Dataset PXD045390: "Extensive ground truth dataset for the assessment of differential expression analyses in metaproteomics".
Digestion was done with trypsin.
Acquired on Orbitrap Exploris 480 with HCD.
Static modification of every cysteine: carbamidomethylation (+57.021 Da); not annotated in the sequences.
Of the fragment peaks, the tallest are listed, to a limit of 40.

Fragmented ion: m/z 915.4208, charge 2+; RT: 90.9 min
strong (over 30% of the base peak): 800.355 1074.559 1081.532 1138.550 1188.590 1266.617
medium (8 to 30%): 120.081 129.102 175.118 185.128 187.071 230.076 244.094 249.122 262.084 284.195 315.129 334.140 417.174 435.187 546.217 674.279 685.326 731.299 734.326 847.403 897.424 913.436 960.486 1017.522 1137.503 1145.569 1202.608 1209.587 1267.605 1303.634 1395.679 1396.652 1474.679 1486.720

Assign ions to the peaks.
mz,ion
120.081,F immonium
175.118,y_1
187.071,b_2
249.122,internal FT
315.129,internal EGAG
334.140,b_3
417.174,b_4-H2O
435.187,b_4
546.217,b_5-H2O
674.279,b_7-H2O
685.326,y_5
731.299,b_8-H2O
800.355,y_6
913.436,y_7
1074.559,y_10-CH4SO
1081.532,y_9
1138.550,y_10
1202.608,y_12-CH4SO
1209.587,y_11
1266.617,y_12

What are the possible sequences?
GEFTEGAGPAIDM[Oxidation]YSIR
Certainty: firm, 99%
Apparently also in the isolation window: LAVAGDNPMLLSEQDAGK, charge 2, m/z 914.96; its peaks: b_2 185.128, b_3 284.195, y_7 734.326, y_11 1188.590, y_14 1474.679